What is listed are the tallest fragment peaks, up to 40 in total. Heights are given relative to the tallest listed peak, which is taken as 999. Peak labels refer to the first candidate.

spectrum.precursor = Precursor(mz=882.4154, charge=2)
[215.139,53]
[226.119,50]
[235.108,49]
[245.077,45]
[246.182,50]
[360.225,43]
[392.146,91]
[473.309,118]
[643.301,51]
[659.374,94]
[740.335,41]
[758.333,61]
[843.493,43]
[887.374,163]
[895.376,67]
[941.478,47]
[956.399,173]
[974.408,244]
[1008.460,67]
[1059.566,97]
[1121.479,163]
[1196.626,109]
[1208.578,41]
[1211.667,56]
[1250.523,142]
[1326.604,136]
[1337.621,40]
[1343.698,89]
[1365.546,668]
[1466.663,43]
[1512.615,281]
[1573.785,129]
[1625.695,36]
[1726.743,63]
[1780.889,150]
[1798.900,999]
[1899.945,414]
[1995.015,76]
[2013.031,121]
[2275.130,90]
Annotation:
mz,ion
895.376,y8
1008.460,y9 +I
1208.578,y11 +SL
1337.621,y12 +E
1466.663,y13 +E
643.301,b6
Likeliest peptide: PSLEESLIETSNSDSR (fairly confident, 85%)
Intensity explained: 6%
Backbone bonds with an ion: 6 of 15
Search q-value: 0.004
Peptide ends: one end was not made by the enzyme

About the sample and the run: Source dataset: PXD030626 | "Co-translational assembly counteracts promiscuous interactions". Sample species: Saccharomyces cerevisiae. The study asks whether structural motifs in yeast nucleoporins drive co-translational assembly of nuclear pore subcomplexes. Quantitative mass spectrometry of StrepII-tagged Nsp1 pull-downs compared complex composition between Nup57 wild-type and Nup57 mutant strains (alpha-beta domain deletion and CCS1 chimeras with Nup82). Sample conditions: material: affinity pull-down eluate. Peptides were produced with trypsin as the protease. Instrument for these spectra: Orbitrap Fusion Lumos. Multiply charged fragments may be listed at their singly charged m/z, since the data were charge-deconvoluted.